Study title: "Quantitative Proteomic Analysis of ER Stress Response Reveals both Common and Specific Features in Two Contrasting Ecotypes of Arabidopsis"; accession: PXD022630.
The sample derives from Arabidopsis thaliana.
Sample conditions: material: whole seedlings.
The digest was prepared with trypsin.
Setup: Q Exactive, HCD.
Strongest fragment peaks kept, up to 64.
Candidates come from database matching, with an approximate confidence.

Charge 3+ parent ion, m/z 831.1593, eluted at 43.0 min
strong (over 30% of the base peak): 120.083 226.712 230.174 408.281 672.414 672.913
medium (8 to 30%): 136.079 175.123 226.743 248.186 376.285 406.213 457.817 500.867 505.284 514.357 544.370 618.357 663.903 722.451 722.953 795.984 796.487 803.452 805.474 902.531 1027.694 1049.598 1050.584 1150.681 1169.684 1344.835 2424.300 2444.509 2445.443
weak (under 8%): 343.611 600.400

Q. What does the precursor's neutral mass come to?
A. Applying (m/z − 1.00728) × 3 yields 2490.456 Da.

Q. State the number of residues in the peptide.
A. Residue count: 19.

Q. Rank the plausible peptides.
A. [TMT6plex]-K[TMT6plex]LDVLSNDVFVNALVSSGR (99%)

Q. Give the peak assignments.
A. 120.083 = immonium F, 175.123 = y1, 230.174 = cleaved tag, 406.213 = y4, 408.281 = b3(2+), 457.817 = b4(2+), 505.284 = y5, 514.357 = b5(2+), 663.903 = b8-NH3(2+), 672.414 = b8(2+), 803.452 = y8, 902.531 = y9, 1049.598 = y10, 1150.681 = b18-NH3(2+)

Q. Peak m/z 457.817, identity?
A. The signal at m/z 457.817 is annotated b4(2+): the first 4 residues (KLDV), charge 2+.

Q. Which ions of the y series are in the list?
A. y1, y4, y5, y8, y9 and y10.